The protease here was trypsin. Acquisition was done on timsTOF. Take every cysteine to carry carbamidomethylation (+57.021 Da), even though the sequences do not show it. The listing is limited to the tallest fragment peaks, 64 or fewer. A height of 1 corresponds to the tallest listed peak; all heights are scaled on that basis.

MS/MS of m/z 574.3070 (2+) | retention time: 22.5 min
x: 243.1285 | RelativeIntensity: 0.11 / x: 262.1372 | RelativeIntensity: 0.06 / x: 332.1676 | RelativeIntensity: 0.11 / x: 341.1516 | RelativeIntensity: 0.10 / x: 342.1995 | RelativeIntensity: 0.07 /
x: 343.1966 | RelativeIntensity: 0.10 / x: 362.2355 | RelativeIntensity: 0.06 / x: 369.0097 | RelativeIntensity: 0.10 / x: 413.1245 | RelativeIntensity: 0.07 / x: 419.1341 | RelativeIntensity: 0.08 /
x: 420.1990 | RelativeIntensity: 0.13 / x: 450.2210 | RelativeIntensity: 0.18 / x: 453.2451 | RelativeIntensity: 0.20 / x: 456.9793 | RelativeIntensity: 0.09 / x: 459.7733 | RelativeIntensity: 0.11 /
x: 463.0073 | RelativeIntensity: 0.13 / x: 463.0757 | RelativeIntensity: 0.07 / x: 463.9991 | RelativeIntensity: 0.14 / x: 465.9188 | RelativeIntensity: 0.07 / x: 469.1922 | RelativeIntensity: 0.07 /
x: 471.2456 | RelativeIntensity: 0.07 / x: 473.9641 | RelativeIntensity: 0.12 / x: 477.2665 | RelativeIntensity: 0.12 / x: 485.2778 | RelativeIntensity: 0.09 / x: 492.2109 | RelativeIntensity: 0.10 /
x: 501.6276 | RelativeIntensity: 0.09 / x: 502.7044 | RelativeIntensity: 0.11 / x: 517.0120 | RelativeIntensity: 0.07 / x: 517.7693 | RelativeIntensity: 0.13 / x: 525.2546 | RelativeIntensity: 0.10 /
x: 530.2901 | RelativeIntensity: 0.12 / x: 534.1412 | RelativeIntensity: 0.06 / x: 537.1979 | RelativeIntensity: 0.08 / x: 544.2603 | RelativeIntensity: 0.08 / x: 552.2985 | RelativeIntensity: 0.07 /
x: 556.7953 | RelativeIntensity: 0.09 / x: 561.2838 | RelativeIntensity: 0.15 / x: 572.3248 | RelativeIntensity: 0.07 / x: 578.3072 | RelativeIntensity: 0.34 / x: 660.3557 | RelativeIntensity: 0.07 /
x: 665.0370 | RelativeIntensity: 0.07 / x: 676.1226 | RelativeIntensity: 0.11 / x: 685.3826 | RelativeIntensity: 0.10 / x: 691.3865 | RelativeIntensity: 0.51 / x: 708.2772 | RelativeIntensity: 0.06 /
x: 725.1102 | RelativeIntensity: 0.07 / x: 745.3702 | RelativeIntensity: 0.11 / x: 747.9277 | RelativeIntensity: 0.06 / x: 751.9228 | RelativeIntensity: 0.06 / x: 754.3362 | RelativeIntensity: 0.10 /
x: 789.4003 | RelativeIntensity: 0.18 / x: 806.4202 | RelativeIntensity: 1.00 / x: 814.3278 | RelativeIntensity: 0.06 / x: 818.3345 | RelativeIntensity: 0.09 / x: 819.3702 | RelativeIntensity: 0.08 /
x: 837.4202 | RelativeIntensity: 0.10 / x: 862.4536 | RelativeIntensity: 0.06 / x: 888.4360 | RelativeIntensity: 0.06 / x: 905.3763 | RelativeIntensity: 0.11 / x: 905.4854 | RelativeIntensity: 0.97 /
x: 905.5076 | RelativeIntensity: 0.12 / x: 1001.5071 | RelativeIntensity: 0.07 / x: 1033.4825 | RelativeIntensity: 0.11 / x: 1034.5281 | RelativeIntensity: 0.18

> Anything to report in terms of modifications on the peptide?
The answer is no.

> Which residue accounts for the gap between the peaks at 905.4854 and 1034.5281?
Between the peaks lies a gap of 129.0427, matching glutamate (E), for which the residue mass is 129.0426.

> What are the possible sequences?
LEVDITDSKK
Est. probability: 0.99

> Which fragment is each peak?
{"243.1285": "b(2)", "342.1995": "b(3)", "362.2355": "y(3)", "453.2451": "y(8)²⁺", "477.2665": "y(4)", "517.7693": "y(9)²⁺", "552.2985": "b(5)-H2O", "561.2838": "y(5)-NH3", "578.3072": "y(5)", "691.3865": "y(6)", "789.4003": "y(7)-NH3", "806.4202": "y(7)", "905.4854": "y(8)", "1001.5071": "b(9)", "1034.5281": "y(9)"}

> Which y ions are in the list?
y3, y4, y5, y6, y7, y8 and y9.